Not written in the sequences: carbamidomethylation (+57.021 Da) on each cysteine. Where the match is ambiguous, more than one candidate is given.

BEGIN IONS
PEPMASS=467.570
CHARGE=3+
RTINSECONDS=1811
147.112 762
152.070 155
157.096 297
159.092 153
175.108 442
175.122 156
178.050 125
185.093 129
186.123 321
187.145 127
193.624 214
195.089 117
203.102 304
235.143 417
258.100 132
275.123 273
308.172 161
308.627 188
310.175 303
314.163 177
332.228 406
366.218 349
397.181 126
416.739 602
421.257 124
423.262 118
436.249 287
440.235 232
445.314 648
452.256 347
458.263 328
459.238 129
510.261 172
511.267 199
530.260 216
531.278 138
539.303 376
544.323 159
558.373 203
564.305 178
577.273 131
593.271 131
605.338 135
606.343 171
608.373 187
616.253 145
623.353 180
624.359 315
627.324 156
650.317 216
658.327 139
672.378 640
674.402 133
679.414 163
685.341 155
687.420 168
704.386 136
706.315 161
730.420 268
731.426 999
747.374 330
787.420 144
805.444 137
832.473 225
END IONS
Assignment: M(diox)KETAEAYLGKK (confidence 85%)
Mods: dioxidation on M1; Formula: C60H101N15O21S; Monoisotopic mass: 1399.7017 Da; Intensity explained: 15%; Measured neutral mass: 1399.688 Da; Stretches of unproven order: M1-A5, G10-K11
Annotation:
147.112,y1
332.228,y3
445.314,y4
608.373,y5
679.414,y6
593.271,b5
397.181,b7++

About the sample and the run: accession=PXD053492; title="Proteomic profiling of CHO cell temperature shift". organism=Cricetulus griseus. Conditions of this sample: strain: CHO-K1 (monoclonal antibody producing); material: cells; medium: SFM-II; treatment: temperature shift to 31 °C. The proteins underwent trypsin digestion. Data were collected with HCD fragmentation on Orbitrap Eclipse.